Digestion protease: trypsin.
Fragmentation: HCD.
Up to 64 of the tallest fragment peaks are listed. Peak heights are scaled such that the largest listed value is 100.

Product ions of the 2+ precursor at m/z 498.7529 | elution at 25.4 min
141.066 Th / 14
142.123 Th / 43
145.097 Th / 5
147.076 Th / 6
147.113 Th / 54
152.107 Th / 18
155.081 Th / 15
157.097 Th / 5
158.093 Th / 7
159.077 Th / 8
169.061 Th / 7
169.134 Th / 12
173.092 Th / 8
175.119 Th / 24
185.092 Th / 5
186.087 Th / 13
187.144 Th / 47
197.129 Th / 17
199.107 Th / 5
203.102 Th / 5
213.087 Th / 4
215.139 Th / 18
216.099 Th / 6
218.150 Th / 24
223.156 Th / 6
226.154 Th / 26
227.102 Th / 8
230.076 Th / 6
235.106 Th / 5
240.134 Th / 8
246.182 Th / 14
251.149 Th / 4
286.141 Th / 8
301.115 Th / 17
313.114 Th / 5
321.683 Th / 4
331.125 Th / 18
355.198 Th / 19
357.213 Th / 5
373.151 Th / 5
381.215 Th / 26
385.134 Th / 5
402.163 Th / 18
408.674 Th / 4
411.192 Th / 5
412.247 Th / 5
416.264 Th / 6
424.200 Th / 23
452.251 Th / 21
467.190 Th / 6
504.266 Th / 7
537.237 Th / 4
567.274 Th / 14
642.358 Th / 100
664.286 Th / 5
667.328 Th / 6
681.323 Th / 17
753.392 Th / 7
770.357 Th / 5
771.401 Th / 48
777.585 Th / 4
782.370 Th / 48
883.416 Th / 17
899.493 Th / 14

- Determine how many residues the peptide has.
  Residue count: 9.

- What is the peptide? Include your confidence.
  1. LTTNDAYAK	99%

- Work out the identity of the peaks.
  147.113: y1+
782.370: y7+
187.144: a2+
381.215: y3+
218.150: y2+
452.251: y4+
215.139: b2+
331.125: internal TND
402.163: internal TNDA
681.323: y6+
301.115: internal NDA
883.416: y8+
197.129: b2-H2O+
567.274: y5+
313.114: internal TND-H2O

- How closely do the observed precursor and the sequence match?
  The mass error is -1.1 ppm, as the calculated m/z is 498.7535.

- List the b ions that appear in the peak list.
  b2.

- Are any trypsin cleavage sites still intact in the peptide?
  Missed sites: 0.

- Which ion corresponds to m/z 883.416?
  m/z 883.416 = y8+; the last 8 residues (TTNDAYAK), charge 1+.